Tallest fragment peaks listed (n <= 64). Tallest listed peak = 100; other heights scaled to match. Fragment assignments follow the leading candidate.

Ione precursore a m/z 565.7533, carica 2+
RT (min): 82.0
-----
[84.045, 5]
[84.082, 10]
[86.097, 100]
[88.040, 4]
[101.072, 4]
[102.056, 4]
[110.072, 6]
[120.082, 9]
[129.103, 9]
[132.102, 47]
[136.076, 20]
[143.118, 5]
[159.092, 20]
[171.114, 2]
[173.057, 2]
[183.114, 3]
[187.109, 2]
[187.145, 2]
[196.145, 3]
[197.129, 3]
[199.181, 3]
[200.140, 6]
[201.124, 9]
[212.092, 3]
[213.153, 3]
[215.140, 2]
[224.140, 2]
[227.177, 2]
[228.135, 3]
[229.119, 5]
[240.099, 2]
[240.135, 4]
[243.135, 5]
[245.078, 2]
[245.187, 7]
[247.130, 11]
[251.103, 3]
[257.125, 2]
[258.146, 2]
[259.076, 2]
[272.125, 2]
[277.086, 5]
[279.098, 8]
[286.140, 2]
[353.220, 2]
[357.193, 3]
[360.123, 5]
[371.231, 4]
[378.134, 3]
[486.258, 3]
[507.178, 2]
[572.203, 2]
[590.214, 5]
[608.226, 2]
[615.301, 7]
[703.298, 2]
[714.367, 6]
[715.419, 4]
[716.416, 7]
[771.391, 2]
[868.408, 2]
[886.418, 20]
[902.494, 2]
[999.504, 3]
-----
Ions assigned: 132.10 y1 +L; 247.13 y2 +D; 378.13 b3 +TEM(+15.99); 507.18 b4 +E; 608.23 b5 +T; 229.12 y2-18; 360.12 b3-18; 590.21 b5-18; 703.30 b6-18; 187.15 internal-TI-28; 197.13 internal-TI-18; 215.14 internal-TI; 251.10 internal-YD-28; 259.08 internal-EM(+15.99)-18; 277.09 internal-EM(+15.99); 279.10 internal-YD; 84.05 imm. E-18; 86.10 imm. L/I; 88.04 imm. D; 102.06 imm. E; 136.08 imm. Y
Putative peptide: TEM(+15.99)ETIYDL
Posterior probability: 99%
Chemical formula: C48H75N9O20S
Calculated monoisotopic mass: 1129.4849 Da
Explained intensity: 55%
Neutral mass: 1129.492 Da
Residues whose order the peaks leave open: T1-M3, I6-Y7
Likely co-fragmented peptide: KEIDEVGDLL, charge 2, m/z 565.80; its peaks: 245.19 y2; 258.15 b2; 371.23 b3; 486.26 b4; 615.30 b5; 714.37 b6; 771.39 b7; 886.42 b8; 999.50 b9

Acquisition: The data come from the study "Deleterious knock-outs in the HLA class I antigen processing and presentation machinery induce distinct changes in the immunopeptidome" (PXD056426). The specimen is from Homo sapiens. Sample details: strain: HAP1; material: cultured cells; extract: HLA class I immunopeptides (W6/32 immunoprecipitation). The workflow contained no protease digestion step. Acquisition: HCD on Q Exactive HF.